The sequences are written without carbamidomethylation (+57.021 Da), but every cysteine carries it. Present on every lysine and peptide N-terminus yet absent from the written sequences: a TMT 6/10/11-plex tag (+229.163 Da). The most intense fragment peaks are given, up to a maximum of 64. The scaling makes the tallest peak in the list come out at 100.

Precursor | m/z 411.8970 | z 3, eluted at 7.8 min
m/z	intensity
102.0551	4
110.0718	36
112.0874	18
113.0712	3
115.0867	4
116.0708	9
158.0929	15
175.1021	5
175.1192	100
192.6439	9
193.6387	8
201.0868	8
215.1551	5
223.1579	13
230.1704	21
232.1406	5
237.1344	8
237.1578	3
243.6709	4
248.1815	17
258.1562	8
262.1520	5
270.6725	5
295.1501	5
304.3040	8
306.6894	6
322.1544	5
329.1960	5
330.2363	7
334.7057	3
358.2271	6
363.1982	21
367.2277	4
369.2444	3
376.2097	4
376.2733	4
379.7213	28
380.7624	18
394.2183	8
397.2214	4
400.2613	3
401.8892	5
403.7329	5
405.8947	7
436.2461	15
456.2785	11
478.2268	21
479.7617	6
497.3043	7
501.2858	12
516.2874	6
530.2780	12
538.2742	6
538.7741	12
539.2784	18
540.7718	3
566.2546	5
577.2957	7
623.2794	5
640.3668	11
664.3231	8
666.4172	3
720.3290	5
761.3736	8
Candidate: RSPSVDSTR
ID confidence: very high
Modified residues: only the fixed ones
Theoretical neutral mass: 1232.6676 Da
Share of listed intensity explained: 46%
Bonds covered: 8 of 8
Observed mass: 1232.669 Da
Peak labels:
m/z 112.0874: imm R-NH3
m/z 158.0929: y1-NH3
m/z 175.1192: y1
m/z 193.6387: b1^2
m/z 230.1704: whole tag
m/z 237.1578: b2^2
m/z 258.1562: y2-H2O
m/z 329.1960: b4^2
m/z 363.1982: y3
m/z 405.8947: parent-H2O^3
m/z 436.2461: b6^2
m/z 456.2785: b2-NH3
m/z 478.2268: y4
m/z 479.7617: b7^2
m/z 530.2780: b8^2
m/z 577.2957: y5
m/z 640.3668: b4-NH3
m/z 664.3231: y6
m/z 761.3736: y7

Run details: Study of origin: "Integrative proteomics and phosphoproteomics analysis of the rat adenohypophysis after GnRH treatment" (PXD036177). Origin (species): Rattus norvegicus. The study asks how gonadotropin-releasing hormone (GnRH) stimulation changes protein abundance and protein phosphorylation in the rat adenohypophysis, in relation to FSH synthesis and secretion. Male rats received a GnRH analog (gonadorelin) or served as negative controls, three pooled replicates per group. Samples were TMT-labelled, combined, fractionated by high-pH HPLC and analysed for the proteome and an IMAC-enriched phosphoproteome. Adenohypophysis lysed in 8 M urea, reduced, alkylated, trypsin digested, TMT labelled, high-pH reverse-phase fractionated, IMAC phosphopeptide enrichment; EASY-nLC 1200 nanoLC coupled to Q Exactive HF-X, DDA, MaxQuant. Conditions of this sample: material: adenohypophysis; multiplexed conditions: negative control and GnRH (gonadorelin) treated. Proteins were digested with trypsin. MS2 fragmentation method: HCD.